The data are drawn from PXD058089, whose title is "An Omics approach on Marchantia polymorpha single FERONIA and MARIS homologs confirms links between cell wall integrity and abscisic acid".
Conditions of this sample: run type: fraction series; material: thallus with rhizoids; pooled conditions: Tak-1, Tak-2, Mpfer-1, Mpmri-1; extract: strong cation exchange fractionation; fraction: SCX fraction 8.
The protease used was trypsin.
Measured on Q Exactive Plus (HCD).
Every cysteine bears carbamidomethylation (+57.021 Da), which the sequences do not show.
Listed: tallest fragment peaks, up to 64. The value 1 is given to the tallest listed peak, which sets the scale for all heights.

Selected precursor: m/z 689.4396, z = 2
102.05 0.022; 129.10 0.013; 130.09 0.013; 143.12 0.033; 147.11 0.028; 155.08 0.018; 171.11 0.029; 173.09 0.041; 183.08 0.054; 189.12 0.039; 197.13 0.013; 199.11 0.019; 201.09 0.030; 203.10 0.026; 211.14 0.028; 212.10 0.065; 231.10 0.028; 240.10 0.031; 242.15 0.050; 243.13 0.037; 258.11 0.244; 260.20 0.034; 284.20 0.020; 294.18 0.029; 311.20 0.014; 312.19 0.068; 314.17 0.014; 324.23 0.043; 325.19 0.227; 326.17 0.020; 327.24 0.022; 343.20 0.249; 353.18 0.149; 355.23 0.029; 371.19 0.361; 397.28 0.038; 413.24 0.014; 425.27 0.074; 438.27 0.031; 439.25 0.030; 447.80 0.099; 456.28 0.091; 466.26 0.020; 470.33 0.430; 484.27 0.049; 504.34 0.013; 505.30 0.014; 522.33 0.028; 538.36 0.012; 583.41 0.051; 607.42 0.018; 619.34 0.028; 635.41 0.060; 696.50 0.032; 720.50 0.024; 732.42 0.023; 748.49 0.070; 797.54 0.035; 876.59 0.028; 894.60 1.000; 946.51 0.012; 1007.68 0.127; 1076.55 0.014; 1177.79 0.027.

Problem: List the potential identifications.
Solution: EAGLIPTLLPLLK
Match confidence: secure

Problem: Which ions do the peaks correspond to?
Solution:
mz,ion
102.05,a1
129.10,y1-H2O
130.09,y1-NH3
143.12,internal GL-CO
147.11,y1
171.11,internal GL
173.09,a2
183.08,b2-H2O
199.11,internal PT
201.09,b2
211.14,internal IP
240.10,b3-H2O
242.15,internal AGL
258.11,b3
260.20,y2
284.20,internal GLI
294.18,internal IPT-H2O
312.19,internal IPT
324.23,internal LIP
343.20,a4
353.18,b4-H2O
355.23,internal AGLI
371.19,b4
425.27,internal LIPT
447.80,y8++
456.28,a5
466.26,b5-H2O
470.33,y4
484.27,b5
504.34,y9++
522.33,internal PTLLP
583.41,y5
635.41,internal PTLLPL
696.50,y6
797.54,y7
876.59,y8-H2O
894.60,y8
1007.68,y9
1177.79,y11

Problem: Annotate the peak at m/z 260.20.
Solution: The peak at m/z 260.20 comes from y2, that is, the last 2 residues (LK), charge 1+.

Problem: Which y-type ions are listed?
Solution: y1, y2, y4, y5, y6, y7, y8, y9 and y11.